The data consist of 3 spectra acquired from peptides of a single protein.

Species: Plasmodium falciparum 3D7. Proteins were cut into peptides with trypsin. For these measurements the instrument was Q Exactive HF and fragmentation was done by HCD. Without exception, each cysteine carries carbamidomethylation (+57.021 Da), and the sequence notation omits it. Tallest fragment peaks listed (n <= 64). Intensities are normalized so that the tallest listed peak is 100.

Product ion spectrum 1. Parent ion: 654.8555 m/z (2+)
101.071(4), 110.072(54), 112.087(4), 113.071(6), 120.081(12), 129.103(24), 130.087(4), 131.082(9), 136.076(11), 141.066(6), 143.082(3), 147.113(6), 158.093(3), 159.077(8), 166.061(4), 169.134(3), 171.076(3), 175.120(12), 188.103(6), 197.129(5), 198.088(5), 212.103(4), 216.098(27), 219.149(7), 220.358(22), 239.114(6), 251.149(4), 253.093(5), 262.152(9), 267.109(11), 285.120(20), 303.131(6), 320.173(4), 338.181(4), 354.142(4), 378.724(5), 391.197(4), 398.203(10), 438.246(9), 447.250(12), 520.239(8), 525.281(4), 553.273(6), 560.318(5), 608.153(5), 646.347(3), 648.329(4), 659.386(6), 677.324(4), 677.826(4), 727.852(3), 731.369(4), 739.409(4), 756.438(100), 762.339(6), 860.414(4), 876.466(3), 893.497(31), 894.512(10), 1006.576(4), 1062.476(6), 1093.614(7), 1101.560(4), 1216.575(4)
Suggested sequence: NTSIHPVINASR - very strong
Matched peaks:
101.071(4) = unknown, 110.072(54) = imm H, 112.087(4) = imm R-NH3, 113.071(6) = unknown, 120.081(12) = unknown, 129.103(24) = unknown, 130.087(4) = unknown, 131.082(9) = internal AS-CO, 136.076(11) = unknown, 141.066(6) = internal AS-H2O, 143.082(3) = unknown, 147.113(6) = unknown, 158.093(3) = y1-NH3, 159.077(8) = internal AS, 166.061(4) = unknown, 169.134(3) = internal PV-CO, 171.076(3) = unknown, 175.120(12) = y1, 188.103(6) = a2, 197.129(5) = internal PV, 198.088(5) = b2-H2O, 212.103(4) = unknown, 216.098(27) = b2, 219.149(7) = unknown, 220.358(22) = unknown, 239.114(6) = unknown, 251.149(4) = internal IH, 253.093(5) = unknown, 262.152(9) = y2, 267.109(11) = unknown, 285.120(20) = b3-H2O, 303.131(6) = b3, 320.173(4) = internal SIH-H2O, 338.181(4) = internal SIH, 354.142(4) = unknown, 378.724(5) = y7++, 391.197(4) = unknown, 398.203(10) = b4-H2O, 438.246(9) = y8-H2O++, 447.250(12) = y8++, 520.239(8) = unknown, 525.281(4) = a5, 553.273(6) = b5, 560.318(5) = y5, 608.153(5) = unknown, 646.347(3) = precursor-NH3++, 648.329(4) = unknown, 659.386(6) = y6, 677.324(4) = unknown, 677.826(4) = unknown, 727.852(3) = unknown, 731.369(4) = unknown, 739.409(4) = y7-NH3, 756.438(100) = y7, 762.339(6) = unknown, 860.414(4) = unknown, 876.466(3) = y8-NH3, 893.497(31) = y8, 894.512(10) = unknown, 1006.576(4) = y9, 1062.476(6) = unknown, 1093.614(7) = y10, 1101.560(4) = unknown, 1216.575(4) = unknown

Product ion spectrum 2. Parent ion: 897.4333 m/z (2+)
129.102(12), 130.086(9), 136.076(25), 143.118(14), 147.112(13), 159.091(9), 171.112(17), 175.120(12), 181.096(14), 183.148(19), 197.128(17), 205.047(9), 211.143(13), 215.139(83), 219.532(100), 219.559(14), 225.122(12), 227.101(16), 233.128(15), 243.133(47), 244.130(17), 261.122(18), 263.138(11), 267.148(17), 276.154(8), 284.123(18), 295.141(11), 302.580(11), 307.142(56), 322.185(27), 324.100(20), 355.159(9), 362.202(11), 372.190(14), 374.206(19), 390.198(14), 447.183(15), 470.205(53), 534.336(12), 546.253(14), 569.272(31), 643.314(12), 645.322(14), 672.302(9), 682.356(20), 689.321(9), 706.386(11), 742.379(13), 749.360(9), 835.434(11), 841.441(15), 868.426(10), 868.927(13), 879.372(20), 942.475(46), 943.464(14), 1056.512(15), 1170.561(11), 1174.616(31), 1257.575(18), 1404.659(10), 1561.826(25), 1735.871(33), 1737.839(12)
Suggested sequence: EIFFSNNPYLVYCK - very strong
Matched peaks:
129.102(12) = y1-H2O, 130.086(9) = y1-NH3, 136.076(25) = imm Y, 143.118(14) = unknown, 147.112(13) = y1, 159.091(9) = unknown, 171.112(17) = unknown, 175.120(12) = unknown, 181.096(14) = unknown, 183.148(19) = unknown, 197.128(17) = unknown, 205.047(9) = unknown, 211.143(13) = unknown, 215.139(83) = a2, 219.532(100) = unknown, 219.559(14) = unknown, 225.122(12) = b2-H2O, 227.101(16) = unknown, 233.128(15) = unknown, 243.133(47) = b2, 244.130(17) = unknown, 261.122(18) = unknown, 263.138(11) = unknown, 267.148(17) = unknown, 276.154(8) = unknown, 284.123(18) = unknown, 295.141(11) = unknown, 302.580(11) = unknown, 307.142(56) = y2, 322.185(27) = unknown, 324.100(20) = unknown, 355.159(9) = unknown, 362.202(11) = a3, 372.190(14) = b3-H2O, 374.206(19) = internal PYL, 390.198(14) = b3, 447.183(15) = unknown, 470.205(53) = y3, 534.336(12) = unknown, 546.253(14) = unknown, 569.272(31) = y4, 643.314(12) = unknown, 645.322(14) = unknown, 672.302(9) = unknown, 682.356(20) = y5, 689.321(9) = unknown, 706.386(11) = unknown, 742.379(13) = unknown, 749.360(9) = unknown, 835.434(11) = unknown, 841.441(15) = unknown, 868.426(10) = unknown, 868.927(13) = unknown, 879.372(20) = unknown, 942.475(46) = y7, 943.464(14) = unknown, 1056.512(15) = y8, 1170.561(11) = y9, 1174.616(31) = unknown, 1257.575(18) = unknown, 1404.659(10) = y11, 1561.826(25) = unknown, 1735.871(33) = unknown, 1737.839(12) = unknown

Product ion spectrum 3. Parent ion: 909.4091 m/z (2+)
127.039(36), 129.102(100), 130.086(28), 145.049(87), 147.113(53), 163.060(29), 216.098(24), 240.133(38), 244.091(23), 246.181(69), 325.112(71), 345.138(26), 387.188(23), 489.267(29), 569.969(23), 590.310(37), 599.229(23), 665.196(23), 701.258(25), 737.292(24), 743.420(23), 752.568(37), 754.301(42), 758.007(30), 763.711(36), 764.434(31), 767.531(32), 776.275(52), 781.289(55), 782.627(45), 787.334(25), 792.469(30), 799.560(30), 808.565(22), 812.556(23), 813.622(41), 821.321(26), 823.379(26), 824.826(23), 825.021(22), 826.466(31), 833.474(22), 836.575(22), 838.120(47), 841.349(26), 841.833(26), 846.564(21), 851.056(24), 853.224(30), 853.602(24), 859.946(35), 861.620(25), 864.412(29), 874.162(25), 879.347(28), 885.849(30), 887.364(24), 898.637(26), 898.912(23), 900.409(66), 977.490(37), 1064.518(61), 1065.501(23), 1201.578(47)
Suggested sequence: EKEDDHSSSNVTNEVK - very strong
Matched peaks:
127.039(36) = unknown, 129.102(100) = y1-H2O, 130.086(28) = y1-NH3, 145.049(87) = unknown, 147.113(53) = y1, 163.060(29) = unknown, 216.098(24) = unknown, 240.133(38) = b2-H2O, 244.091(23) = unknown, 246.181(69) = y2, 325.112(71) = unknown, 345.138(26) = internal TNE, 387.188(23) = b3, 489.267(29) = y4, 569.969(23) = unknown, 590.310(37) = y5, 599.229(23) = b5-H2O, 665.196(23) = unknown, 701.258(25) = unknown, 737.292(24) = unknown, 743.420(23) = unknown, 752.568(37) = unknown, 754.301(42) = b6, 758.007(30) = unknown, 763.711(36) = unknown, 764.434(31) = unknown, 767.531(32) = unknown, 776.275(52) = unknown, 781.289(55) = unknown, 782.627(45) = unknown, 787.334(25) = unknown, 792.469(30) = unknown, 799.560(30) = unknown, 808.565(22) = unknown, 812.556(23) = unknown, 813.622(41) = unknown, 821.321(26) = unknown, 823.379(26) = unknown, 824.826(23) = unknown, 825.021(22) = unknown, 826.466(31) = unknown, 833.474(22) = unknown, 836.575(22) = unknown, 838.120(47) = unknown, 841.349(26) = unknown, 841.833(26) = unknown, 846.564(21) = unknown, 851.056(24) = unknown, 853.224(30) = unknown, 853.602(24) = unknown, 859.946(35) = unknown, 861.620(25) = unknown, 864.412(29) = unknown, 874.162(25) = unknown, 879.347(28) = unknown, 885.849(30) = unknown, 887.364(24) = unknown, 898.637(26) = unknown, 898.912(23) = unknown, 900.409(66) = precursor-H2O++, 977.490(37) = y9, 1064.518(61) = y10, 1065.501(23) = unknown, 1201.578(47) = y11

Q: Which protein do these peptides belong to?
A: Uncharacterized protein (PF3D7_1459400, Q8IKN7).

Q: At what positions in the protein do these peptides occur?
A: EKEDDHSSSNVTNEVK (10-25), EIFFSNNPYLVYCK (95-108), NTSIHPVINASR (112-123).

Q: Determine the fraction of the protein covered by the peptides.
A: Coverage by residue: 42 of 340 (12%).